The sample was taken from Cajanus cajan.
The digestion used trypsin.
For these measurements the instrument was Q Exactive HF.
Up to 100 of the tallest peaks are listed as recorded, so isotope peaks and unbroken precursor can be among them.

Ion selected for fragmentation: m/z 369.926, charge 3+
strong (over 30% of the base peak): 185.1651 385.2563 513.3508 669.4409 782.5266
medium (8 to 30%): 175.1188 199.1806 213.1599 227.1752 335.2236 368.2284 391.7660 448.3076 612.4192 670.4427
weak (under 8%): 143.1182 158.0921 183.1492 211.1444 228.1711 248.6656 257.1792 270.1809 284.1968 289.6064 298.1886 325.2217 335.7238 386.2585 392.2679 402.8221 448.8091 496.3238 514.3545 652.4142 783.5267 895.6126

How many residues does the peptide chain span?
10 residues long.

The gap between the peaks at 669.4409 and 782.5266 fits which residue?
It works out to 113.0857, which fits leucine or isoleucine (L/I) (residue mass 113.0841).

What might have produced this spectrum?
LVLLGVKPIR
Confidence: firm

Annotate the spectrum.
669.4409 -> y6; 185.1651 -> a2; 385.2563 -> y3; 782.5266 -> y7; 513.3508 -> y4; 391.7660 -> y7^2; 199.1806 -> internal LL-CO; 335.2236 -> y6^2; 175.1188 -> y1; 448.3076 -> y8^2; 213.1599 -> b2; 368.2284 -> y3-NH3; 612.4192 -> y5; 670.4427 -> y6 13C; 227.1752 -> internal LL; 284.1968 -> internal LLG; 652.4142 -> y6-NH3; 783.5267 -> y7 13C; 514.3545 -> y4 13C; 257.1792 -> y4^2; 386.2585 -> y3 13C; 392.2679 -> y7^2 13C; 228.1711 -> internal VK; 325.2217 -> internal VKP; 270.1809 -> internal LGV; 211.1444 -> internal PI; 895.6126 -> y8; 496.3238 -> y4-NH3; 183.1492 -> internal PI-CO; 158.0921 -> y1-NH3; 448.8091 -> y8^2 13C; 248.6656 -> y4-NH3^2; 335.7238 -> y6^2 13C

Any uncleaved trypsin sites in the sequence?
Count: 0.

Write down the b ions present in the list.
b2.

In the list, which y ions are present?
y1, y3, y4, y5, y6, y7 and y8.

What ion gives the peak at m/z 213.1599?
It is b2 at m/z 213.1599: the first 2 residues (LV), charge 1+.